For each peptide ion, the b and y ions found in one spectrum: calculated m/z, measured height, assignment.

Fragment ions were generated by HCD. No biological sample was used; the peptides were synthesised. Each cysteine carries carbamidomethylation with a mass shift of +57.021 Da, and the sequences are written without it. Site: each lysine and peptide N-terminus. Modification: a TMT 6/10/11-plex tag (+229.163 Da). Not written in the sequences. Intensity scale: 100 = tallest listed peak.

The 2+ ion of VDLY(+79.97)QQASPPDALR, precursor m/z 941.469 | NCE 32
175.119:39 [y1]
288.203:6 [y2]
329.239:44 [b1]
359.240:100 [y3]
444.266:81 [b2]
474.267:4 [y4]
557.350:20 [b3]
571.320:8 [y5]
668.373:84 [y6]
755.405:26 [y7]
800.379:14 [b4]
826.442:15 [y8]
928.438:12 [b5]
954.500:10 [y9]
1056.496:18 [b6]
1082.559:8 [y10]
1127.534:18 [b7]
1214.566:23 [b8]
1311.618:1 [b9]
1325.589:6 [y11]
1438.673:18 [y12]
1523.698:11 [b11]
1553.700:16 [y13]
1594.735:2 [b12]
1707.819:4 [b13]

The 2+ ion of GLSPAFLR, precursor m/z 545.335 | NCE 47
175.119:100 [y1]
287.192:34 [b1]
288.203:9 [y2]
302.184:2 [y5++]
400.276:36 [b2]
435.271:4 [y3]
487.308:82 [b3]
506.309:3 [y4]
584.361:5 [b4]
603.361:14 [y5]
655.398:62 [b5]
690.393:7 [y6]
802.466:10 [b6]
803.477:4 [y7]

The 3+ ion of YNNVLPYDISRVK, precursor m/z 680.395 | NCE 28
376.276:22 [y1]
393.234:8 [b1]
416.284:100 [y5++]
473.798:4 [y6++]
475.344:9 [y2]
507.276:4 [b2]
603.856:21 [y8++]
621.319:14 [b3]
660.398:14 [y9++]
709.932:5 [y10++]
720.388:18 [b4]
766.954:4 [y11++]
782.920:6 [b11++]
823.975:10 [y12++]
832.454:5 [b12++]
833.472:19 [b5]
1206.704:4 [y8]
1208.615:12 [b8]

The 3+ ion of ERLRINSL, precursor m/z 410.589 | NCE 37
132.102:100 [y1]
219.134:55 [y2]
258.161:68 [b2++]
314.703:13 [b3++]
333.177:3 [y3]
358.227:35 [y6++]
359.213:39 [b1]
392.753:39 [b4++]
436.277:23 [y7++]
449.295:87 [b5++]
506.317:52 [b6++]
515.314:29 [b2]
549.833:6 [b7++]
602.362:26 [y5]
628.398:10 [b3]
715.446:26 [y6]

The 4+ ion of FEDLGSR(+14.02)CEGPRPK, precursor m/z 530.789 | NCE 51
237.168:7 [y2++]
363.745:4 [y4++]
376.276:46 [y1]
377.239:33 [b1]
392.256:24 [y5++]
456.777:4 [y6++]
473.328:84 [y2]
500.615:2 [y11+++]
506.281:37 [b2]
524.785:2 [b7++]
536.792:8 [y7++]
621.308:100 [b3]
669.321:5 [b9++]
697.832:3 [b10++]
734.392:5 [b4]
746.359:2 [b11++]
783.504:2 [y5]
791.414:11 [b5]
878.446:4 [b6]

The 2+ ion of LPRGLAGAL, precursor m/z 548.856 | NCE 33
132.102:48 [y1]
203.139:35 [y2]
260.160:13 [y3]
327.218:11 [b4++]
331.198:9 [y4]
343.254:99 [b1]
383.760:12 [b5++]
419.279:19 [b6++]
447.790:29 [b7++]
483.308:100 [b8++]
501.303:3 [y6]
754.457:54 [y8]
837.551:2 [b6]
965.609:6 [b8]